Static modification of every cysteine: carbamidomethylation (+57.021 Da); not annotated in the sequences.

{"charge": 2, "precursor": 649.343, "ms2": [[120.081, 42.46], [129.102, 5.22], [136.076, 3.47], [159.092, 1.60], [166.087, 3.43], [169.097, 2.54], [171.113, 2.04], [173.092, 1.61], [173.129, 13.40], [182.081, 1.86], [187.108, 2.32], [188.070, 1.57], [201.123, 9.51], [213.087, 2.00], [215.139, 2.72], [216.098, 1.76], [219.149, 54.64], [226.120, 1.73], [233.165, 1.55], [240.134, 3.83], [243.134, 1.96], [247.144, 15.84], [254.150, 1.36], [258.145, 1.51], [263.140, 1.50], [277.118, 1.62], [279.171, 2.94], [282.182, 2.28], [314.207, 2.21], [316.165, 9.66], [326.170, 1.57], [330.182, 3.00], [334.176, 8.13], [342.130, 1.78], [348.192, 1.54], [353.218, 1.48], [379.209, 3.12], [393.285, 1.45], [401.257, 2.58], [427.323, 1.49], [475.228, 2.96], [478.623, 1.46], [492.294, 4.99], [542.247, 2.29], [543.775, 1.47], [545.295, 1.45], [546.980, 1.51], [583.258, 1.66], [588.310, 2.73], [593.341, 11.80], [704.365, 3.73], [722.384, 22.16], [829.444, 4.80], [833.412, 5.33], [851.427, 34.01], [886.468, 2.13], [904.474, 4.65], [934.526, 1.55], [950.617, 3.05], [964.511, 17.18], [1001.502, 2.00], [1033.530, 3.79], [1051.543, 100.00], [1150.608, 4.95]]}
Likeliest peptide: FVSLEETIRGF, 0.99
Molecular formula: C60H92N14O18
Theoretical neutral mass: 1296.6714 Da
Backbone bonds with an ion: 9 of 10
Measured neutral mass: 1296.671 Da
Specificity: one end was not made by the enzyme
Assigned peaks:
166.087 y1
379.209 y3
492.294 y4
593.341 y5
722.384 y6
851.427 y7
964.511 y8
1051.543 y9
1150.608 y10
247.144 b2
334.176 b3
833.412 y7-H2O
1033.530 y9-H2O
316.165 b3-H2O
219.149 a2
169.097 internal VS-H2O
173.129 internal SL-CO
187.108 internal VS
201.123 internal SL
215.139 internal TI
243.134 internal LE
120.081 imm. F

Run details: The sample analysed here came from Caenorhabditis elegans. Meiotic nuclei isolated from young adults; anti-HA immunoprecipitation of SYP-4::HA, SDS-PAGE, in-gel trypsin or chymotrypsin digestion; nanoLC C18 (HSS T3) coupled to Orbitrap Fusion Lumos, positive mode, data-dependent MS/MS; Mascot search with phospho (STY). Cleaved with chymotrypsin.